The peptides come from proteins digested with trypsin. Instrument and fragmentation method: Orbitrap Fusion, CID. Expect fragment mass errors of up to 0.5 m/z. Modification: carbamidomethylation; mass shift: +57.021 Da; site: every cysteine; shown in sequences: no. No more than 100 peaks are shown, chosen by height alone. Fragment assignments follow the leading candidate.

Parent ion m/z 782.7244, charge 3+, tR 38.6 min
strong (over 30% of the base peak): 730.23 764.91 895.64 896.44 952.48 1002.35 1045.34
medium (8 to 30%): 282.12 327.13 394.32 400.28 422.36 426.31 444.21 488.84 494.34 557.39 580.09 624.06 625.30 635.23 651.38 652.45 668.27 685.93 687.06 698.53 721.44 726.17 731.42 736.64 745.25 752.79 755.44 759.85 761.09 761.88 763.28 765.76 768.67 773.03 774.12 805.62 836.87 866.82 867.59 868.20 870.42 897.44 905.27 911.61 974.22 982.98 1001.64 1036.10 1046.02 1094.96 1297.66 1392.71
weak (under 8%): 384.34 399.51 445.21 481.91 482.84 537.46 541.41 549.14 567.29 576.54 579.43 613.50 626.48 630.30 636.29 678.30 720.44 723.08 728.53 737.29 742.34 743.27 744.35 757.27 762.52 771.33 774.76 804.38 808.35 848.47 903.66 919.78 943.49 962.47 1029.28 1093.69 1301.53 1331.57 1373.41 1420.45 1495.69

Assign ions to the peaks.
327.13 b4-18, 400.28 y4, 426.31 b5-18 or y11^3+, 444.21 b5, 537.46 y5, 557.39 b6, 635.23 y17^3+, 651.38 y6, 652.45 y6 iso1, 668.27 y18^3+, 687.06 y12^2+, 721.44 y13-18^2+, 730.23 y13^2+ or y20^3+, 848.47 b16^2+, 866.82 y15^2+, 895.64 y16^2+, 974.22 b18^2+, 1001.64 y18^2+, 1036.10 y19-18^2+, 1045.34 y19^2+, 1094.96 y20^2+

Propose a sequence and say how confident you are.
1. TGVSVLGCLSPEKDDHNHPGAR (99%)

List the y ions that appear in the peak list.
y4, y5, y6, y12, y15, y16, y17, y18, y19 and y20.

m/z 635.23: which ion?
m/z 635.23 is identified as y17^3+, representing the last 17 residues (LGCLSPEKDDHNHPGAR), charge 3+.

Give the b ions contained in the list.
b5, b6, b16 and b18.

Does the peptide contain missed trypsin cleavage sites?
1 left uncut: after K13.